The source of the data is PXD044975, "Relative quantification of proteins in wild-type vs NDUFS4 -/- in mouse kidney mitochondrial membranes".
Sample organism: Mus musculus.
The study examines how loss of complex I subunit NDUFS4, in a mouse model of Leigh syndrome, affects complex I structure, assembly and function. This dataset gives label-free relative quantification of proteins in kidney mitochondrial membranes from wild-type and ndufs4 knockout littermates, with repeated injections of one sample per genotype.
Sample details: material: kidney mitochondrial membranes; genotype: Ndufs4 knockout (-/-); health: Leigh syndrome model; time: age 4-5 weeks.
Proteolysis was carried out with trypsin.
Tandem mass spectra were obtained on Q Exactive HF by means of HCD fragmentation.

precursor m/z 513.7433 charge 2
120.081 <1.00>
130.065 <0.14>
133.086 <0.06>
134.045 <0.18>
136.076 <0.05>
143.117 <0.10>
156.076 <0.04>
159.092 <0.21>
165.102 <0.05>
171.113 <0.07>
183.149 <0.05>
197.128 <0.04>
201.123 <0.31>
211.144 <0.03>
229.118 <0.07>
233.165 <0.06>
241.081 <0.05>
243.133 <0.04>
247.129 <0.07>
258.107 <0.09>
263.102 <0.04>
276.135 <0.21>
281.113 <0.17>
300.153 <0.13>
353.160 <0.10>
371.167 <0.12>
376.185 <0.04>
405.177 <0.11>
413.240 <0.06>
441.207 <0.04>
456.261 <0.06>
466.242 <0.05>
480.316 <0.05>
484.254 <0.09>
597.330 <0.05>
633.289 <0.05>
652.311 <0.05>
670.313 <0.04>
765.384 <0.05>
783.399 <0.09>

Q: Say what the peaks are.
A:
y1 +D 134.045
y2 +F 281.113
b2 +DI 229.118
b3 +F 376.185
b5 +QE 633.289
y2-H2O 263.102
a2 201.123
EI internal 243.133
QE internal 258.107
FQ internal 276.135
FQE internal 405.177
F immonium 120.081

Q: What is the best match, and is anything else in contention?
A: DIFQEIFD
Chance of being right: 0.98

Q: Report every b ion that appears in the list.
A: b2, b3 and b5.